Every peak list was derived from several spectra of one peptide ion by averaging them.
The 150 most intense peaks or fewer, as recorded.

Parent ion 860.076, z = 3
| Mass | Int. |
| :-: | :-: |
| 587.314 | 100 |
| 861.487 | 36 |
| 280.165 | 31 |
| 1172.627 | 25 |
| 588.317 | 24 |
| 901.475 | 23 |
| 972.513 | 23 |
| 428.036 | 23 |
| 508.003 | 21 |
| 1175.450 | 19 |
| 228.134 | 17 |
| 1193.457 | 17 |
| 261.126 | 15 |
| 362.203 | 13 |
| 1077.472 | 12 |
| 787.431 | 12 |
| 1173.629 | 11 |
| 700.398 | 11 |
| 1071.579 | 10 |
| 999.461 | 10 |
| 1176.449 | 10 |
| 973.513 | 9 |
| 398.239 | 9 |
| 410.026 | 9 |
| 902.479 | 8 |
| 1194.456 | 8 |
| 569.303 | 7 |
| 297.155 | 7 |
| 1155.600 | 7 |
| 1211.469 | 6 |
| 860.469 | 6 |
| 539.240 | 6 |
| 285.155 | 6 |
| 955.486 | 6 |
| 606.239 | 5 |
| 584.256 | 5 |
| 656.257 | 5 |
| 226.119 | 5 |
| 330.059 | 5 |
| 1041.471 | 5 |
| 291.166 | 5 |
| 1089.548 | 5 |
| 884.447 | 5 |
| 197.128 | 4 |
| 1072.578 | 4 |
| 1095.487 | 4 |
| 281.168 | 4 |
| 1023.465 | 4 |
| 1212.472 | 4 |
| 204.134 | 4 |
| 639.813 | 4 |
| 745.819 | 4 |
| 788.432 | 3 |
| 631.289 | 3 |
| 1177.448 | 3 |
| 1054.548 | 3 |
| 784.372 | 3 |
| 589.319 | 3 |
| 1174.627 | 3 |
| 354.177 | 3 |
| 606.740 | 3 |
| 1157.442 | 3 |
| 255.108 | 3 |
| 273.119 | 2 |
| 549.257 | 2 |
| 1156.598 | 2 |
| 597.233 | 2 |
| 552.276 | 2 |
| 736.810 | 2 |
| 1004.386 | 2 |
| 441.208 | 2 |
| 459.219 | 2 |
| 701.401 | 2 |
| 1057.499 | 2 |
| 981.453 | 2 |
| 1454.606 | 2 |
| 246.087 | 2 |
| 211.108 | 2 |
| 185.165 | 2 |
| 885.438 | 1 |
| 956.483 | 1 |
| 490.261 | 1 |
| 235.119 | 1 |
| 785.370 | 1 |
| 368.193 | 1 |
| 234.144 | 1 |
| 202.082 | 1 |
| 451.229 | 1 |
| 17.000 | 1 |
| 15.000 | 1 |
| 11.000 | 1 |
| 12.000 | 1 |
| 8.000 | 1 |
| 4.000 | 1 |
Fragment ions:
y2+: 234.144
y3+: 291.166
y4+: 362.203
y5+: 490.261
y6+: 587.314
y7+: 700.398
y8+: 787.431
y9+: 901.475
y10+: 972.513
y11+: 1071.579
y12+: 1172.627
y6-H2O+: 569.303
y6-H2O++: 285.155
y9-NH3+: 884.447
y10-NH3+: 955.486
y11-NH3+: 1054.548
y12-NH3+: 1155.600
internal-PV: 197.128
internal-NS: 202.082
internal-PQ: 226.119
internal-ANS-H2O: 255.108
internal-ANS: 273.119
internal-PQA: 297.155
internal-PQAG: 354.177
internal-GNPV: 368.193
internal-PQAGS: 441.208
y6+ isotope: 588.317
y6+ 2nd isotope: 589.319
y7+ isotope: 701.401
y8+ isotope: 788.432
y9-NH3+ isotope: 885.438
y9+ isotope: 902.479
y10-NH3+ isotope: 956.483
y10+ isotope: 973.513
y11+ isotope: 1072.578
y12-NH3+ isotope: 1156.598
y12+ isotope: 1173.629
y12+ 2nd isotope: 1174.627
Peptide: MS(ph)QTVHFQGNPVTVANSIPQAGSK
Conf.: possible, 45%
Also possible: MSQT(ph)VHFQGNPVTVANSIPQAGSK [possible, 40%]
Same sequence; the site is what is uncertain.
Protein's organism: Escherichia coli

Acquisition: Sample organism: Escherichia coli. How were the ions fragmented? By HCD.